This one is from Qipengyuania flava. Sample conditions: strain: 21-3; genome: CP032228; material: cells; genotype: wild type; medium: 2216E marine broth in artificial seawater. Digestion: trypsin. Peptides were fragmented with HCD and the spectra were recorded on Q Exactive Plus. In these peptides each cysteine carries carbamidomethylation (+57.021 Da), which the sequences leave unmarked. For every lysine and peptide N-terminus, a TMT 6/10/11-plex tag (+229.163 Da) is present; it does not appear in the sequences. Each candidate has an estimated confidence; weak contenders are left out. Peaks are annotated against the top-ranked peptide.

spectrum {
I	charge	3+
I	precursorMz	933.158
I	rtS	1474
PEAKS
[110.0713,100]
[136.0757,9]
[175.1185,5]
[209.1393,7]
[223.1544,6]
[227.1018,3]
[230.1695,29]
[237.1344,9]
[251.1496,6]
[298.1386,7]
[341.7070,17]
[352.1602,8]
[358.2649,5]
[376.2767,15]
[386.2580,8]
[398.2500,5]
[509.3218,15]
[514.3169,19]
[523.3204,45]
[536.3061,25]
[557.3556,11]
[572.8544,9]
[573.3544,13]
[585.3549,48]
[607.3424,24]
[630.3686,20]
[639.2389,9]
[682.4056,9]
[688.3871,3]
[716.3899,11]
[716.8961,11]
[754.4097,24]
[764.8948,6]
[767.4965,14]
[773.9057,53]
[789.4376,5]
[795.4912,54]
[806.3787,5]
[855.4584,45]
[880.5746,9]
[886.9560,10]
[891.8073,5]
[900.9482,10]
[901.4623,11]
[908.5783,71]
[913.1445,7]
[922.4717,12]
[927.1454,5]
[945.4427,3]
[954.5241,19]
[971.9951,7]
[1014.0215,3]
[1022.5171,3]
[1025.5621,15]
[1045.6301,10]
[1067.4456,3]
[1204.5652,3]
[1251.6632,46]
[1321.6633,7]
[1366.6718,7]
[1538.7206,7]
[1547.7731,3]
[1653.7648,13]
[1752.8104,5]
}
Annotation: 110.07 = imm(H), 209.14 = internal-HV-CO, 223.15 = internal-LH-CO, 227.10 = internal-PE, 230.17 = whole tag, 237.13 = internal-HV, 251.15 = internal-LH, 298.14 = internal-PEA, 352.16 = internal-HVN[Deamidated], 358.26 = a(2), 376.28 = y(1), 386.26 = b(2), 514.32 = b(3), 523.32 = b(8) 2+, 536.31 = y(2), 557.36 = a(4), 572.85 = b(9) 2+, 585.35 = b(4), 607.34 = y(3), 630.37 = b(10) 2+, 682.41 = b(5), 716.39 = b(12) 2+, 716.90 = b(12) 2+ isotope, 754.41 = y(4), 764.89 = b(13)-H2O 2+, 767.50 = a(6), 773.91 = b(13) 2+, 795.49 = b(6), 855.46 = y(5), 880.57 = a(7), 886.96 = b(15) 2+, 908.58 = b(7), 922.47 = b(16) 2+, 927.15 = p-H2O 3+, 945.44 = y(15) 2+, 954.52 = y(6), 972.00 = b(17) 2+, 1014.02 = b(18)-NH3 2+, 1022.52 = b(18) 2+, 1025.56 = y(7), 1045.63 = b(8), 1251.66 = y(9), 1366.67 = y(10), 1538.72 = y(12), 1653.76 = y(13), 1752.81 = y(14)
Match: GVQAPILHVN[Deamidated]GDDPEAVTFACK, high
Mods: deamidation on N10; Formula: C118[13C]8H199N29[15N]2O38S; Calculated monoisotopic mass: 2796.4522 Da; Bonds covered: 18 of 21; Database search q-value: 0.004; Observed mass: 2796.452 Da; Order taken from the database: G1-V2, G11-D12, P14-E15